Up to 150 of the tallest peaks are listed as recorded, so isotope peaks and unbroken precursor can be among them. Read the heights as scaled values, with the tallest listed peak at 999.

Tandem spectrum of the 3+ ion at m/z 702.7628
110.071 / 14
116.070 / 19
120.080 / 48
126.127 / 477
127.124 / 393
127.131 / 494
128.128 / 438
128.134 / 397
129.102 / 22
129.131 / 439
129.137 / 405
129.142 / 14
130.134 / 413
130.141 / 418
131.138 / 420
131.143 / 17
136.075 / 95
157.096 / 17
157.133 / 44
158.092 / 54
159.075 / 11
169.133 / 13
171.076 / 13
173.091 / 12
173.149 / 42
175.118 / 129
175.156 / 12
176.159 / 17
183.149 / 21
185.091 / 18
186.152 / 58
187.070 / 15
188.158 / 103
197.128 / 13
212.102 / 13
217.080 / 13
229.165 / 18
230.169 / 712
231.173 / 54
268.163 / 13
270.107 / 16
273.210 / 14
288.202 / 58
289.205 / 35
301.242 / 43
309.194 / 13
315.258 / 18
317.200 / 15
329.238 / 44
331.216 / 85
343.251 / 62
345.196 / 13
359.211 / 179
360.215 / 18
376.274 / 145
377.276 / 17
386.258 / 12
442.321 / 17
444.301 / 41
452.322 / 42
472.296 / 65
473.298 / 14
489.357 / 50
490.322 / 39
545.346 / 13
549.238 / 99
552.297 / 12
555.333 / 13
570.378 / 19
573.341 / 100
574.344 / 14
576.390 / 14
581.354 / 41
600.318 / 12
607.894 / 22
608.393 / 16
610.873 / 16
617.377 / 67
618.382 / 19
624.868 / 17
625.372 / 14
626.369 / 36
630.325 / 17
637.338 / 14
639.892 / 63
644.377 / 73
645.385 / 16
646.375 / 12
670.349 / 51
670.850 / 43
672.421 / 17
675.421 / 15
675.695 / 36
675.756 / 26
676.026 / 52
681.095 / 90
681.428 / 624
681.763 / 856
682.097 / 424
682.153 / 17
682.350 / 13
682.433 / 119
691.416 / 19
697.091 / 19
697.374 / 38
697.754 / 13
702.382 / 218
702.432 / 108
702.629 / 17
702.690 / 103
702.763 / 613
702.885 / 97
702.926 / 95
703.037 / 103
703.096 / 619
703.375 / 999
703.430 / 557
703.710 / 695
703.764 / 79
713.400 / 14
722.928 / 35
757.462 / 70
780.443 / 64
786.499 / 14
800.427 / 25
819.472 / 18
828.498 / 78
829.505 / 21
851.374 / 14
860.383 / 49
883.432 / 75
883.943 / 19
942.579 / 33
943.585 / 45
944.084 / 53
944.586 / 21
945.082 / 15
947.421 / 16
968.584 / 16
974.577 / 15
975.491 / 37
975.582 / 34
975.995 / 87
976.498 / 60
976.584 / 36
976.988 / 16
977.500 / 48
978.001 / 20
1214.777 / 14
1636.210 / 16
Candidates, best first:
1. (+229.16)-EITALAPSTM(+15.99)K(+229.16)IK(+229.16) [99%]
Molecular formula: C86[13C]12H171N18[15N]3O26S; Monoisotopic mass: 2105.2738 Da; Matched intensity: 57%; Cleavages seen: 8 of 12; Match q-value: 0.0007
Peak annotations:
precursor-64(3+)+i	681.76
whole tag	230.17
precursor-64(3+)	681.43
precursor(3+)	702.76
reporter	127.13
reporter	126.13
reporter	129.13
reporter	128.13
precursor-64(3+)+2i	682.10
reporter	131.14
reporter	130.14
reporter	130.13
reporter	129.14
reporter	128.13
reporter	127.12
b(1)	359.21
y(1)	376.27
precursor-64(3+)+3i	682.43
b(3)	573.34
a(1)	331.22
b(6)	828.50
b(4)	644.38
b(5)	757.46
b(2)	472.30
y(7)(2+)	639.89
whole tag+i	231.17
y(2)	489.36
a(2)	444.30
b(4)-18	626.37
y(7)-64(2+)	607.89
b(6)+i	829.51
precursor-17(3+)	697.09
b(1)+i	360.22
y(1)+i	377.28
reporter	131.14
y(7)-64(2+)+i	608.39
b(4)+i	645.39
y(7)-64	1214.78
b(2)+i	473.30
reporter	129.14
b(3)+i	574.34
b(3)-18	555.33
a(3)	545.35

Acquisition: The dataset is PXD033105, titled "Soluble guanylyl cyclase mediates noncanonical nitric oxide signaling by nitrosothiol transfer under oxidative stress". Species in the dataset: Mus musculus and Rattus norvegicus. Enzyme: trypsin. Source instrument: Q Exactive HF.